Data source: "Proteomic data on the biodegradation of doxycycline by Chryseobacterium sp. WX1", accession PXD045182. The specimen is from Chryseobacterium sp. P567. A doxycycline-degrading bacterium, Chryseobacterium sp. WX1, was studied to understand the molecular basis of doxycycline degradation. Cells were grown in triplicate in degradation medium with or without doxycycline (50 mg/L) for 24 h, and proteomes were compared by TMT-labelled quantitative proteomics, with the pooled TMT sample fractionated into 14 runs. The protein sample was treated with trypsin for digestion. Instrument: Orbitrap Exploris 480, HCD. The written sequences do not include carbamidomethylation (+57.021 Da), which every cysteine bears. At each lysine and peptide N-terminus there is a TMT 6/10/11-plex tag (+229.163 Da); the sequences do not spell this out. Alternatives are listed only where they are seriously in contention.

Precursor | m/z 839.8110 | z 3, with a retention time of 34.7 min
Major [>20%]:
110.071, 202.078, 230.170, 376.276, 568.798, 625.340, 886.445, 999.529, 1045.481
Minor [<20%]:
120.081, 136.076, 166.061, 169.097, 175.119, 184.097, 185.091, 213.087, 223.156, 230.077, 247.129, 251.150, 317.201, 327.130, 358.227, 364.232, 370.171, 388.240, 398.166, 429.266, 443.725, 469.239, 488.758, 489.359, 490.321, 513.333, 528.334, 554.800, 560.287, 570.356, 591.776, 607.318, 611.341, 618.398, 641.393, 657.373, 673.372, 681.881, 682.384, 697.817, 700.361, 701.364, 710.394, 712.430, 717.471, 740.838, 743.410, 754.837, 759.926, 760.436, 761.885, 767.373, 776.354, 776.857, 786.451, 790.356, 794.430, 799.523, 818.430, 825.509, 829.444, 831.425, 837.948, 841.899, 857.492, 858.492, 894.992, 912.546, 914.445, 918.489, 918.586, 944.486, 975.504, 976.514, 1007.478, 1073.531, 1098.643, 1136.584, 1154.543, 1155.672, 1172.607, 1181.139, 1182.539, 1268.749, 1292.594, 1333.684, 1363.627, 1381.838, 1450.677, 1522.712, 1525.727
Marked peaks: 376.28 y1, 513.33 y2, 570.36 y3, 641.39 y4, 712.43 y5, 825.51 y6, 912.55 y7, 1098.64 y9, 1155.67 y10, 1268.75 y11, 1381.84 y12, 358.23 b1, 429.27 b2, 528.33 b3, 657.37 b4, 886.45 b6, 999.53 b7, 1136.58 b8, 568.80 b8^2, 625.34 b9^2, 681.88 b10^2, 710.39 b11^2, 759.93 b12^2, 560.29 b8-17^2, 673.37 b10-17^2, 794.43 b13-18^2, 837.95 b14-18^2, 894.99 b15-17^2, 223.16 internal-IH-28, 230.08 internal-ND, 251.15 internal-IH, 364.23 internal-IHI, 110.07 imm. H, 230.17 whole tag
Best candidate: QAVENDIHILGVSSLAAGHK
Confidence: almost certain, 99%
PTMs: only the fixed ones
Mass error: -0.2 ppm
Share of listed intensity explained: 59%
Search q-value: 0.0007
Order taken from the database: N5-D6